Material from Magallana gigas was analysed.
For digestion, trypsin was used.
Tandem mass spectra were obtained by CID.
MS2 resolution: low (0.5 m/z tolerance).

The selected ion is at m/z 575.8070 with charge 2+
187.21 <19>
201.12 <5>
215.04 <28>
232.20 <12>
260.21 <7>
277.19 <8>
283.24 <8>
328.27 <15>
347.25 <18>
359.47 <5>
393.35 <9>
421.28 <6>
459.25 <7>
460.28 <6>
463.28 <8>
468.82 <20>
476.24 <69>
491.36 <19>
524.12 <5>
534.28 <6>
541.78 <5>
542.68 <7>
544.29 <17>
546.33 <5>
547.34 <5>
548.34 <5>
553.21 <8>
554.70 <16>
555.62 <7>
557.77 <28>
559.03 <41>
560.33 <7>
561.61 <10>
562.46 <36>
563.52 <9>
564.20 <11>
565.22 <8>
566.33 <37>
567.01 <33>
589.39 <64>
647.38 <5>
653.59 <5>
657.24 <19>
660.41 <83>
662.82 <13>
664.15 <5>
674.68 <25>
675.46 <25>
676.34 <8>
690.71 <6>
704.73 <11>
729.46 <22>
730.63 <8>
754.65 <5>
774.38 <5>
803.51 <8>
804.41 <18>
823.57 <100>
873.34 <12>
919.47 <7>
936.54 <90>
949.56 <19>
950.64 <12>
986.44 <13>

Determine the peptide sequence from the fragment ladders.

The precursor ion (m/z 575.8070, charge 2+) has a neutral mass of 1149.599 Da.

y ions: C-terminus first, starting mass water plus a proton (19.018):
y2 232.20: +213.18 = possibly G + R, or N + V
y3 347.25: +115.05 = D
y4 476.24: +128.99 = E
y5 589.39: +113.15 = L/I
y6 660.41: +71.02 = A
y7 823.57: +163.16 = Y
y8 936.54: +112.97 = L/I
The whole peptide (MH+) lies 214.07 above the last y ion, matching possibly D + V, or L/I + T

b ladder, starting at 1.007 for a proton, read from the N-terminus:
b? 328.27: +327.26 = an open gap
b? 491.36: +163.09 = Y
b? 562.46: +71.10 = A
b? 804.41: +241.95 = possibly E + L/I, or K/Q + N
From: last b ion; to: whole peptide (MH+ - H2O); difference: 328.19 = an open gap

Combined: [214.07 Da]LYALED[213.18 Da]. These steps give only the mass of each gap. L is written for L/I.

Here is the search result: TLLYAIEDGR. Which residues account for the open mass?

- TL: calculated 214.132, observed 214.07
- GR: calculated 213.123, observed 213.18
Calculated mass 1149.603 Da; observed 1149.599 Da.

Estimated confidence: confident
Assignments: 187.21 a2 | 232.20 y2 | 328.27 b3 | 347.25 y3 | 459.25 y4-NH3 | 463.28 a4 | 468.82 y8 2+ | 476.24 y4 | 491.36 b4 | 544.29 b5-H2O | 562.46 b5 | 563.52 b5 isotope | 566.33 precursor-H2O 2+ | 589.39 y5 | 660.41 y6 | 804.41 b7 | 823.57 y7 | 936.54 y8